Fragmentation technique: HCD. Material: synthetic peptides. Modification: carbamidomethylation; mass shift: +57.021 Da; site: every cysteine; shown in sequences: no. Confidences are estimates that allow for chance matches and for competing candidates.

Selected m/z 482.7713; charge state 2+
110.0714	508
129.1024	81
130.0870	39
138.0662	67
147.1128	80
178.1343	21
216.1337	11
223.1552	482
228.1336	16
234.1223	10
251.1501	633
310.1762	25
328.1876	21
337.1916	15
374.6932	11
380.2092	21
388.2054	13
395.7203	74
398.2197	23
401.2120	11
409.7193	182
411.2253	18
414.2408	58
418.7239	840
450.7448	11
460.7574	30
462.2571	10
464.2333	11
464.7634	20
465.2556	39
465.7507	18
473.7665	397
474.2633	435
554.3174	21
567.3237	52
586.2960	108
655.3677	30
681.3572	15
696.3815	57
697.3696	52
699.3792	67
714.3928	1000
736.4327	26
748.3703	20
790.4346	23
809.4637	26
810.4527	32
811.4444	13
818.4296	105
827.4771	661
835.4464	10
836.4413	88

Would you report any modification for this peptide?
Nope.

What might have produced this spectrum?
{"HLFRTYK": 0.99}

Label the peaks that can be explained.
110.07 [imm. H], 129.10 [y1-H2O], 130.09 [y1-NH3], 147.11 [y1], 223.16 [a2], 251.15 [b2], 310.18 [y2], 328.19 [b5++], 380.21 [b3-H2O], 398.22 [b3], 409.72 [b6++], 411.23 [y3], 414.24 [y6++], 473.77 [parent-H2O++], 474.26 [parent-NH3++], 554.32 [b4], 567.32 [y4], 655.37 [b5], 696.38 [y5-H2O], 697.37 [y5-NH3], 714.39 [y5], 790.43 [a6], 809.46 [y6-H2O], 810.45 [y6-NH3], 818.43 [b6], 827.48 [y6]

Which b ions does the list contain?
b2, b3, b4, b5 and b6.

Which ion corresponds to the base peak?
m/z 714.3928: y5, the last 5 residues (FRTYK), charge 1+.

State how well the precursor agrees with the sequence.
The calculated m/z comes out at 482.7718, for an error of -1.0 ppm.

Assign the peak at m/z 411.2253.
m/z 411.2253 represents y3, namely the last 3 residues (TYK), charge 1+.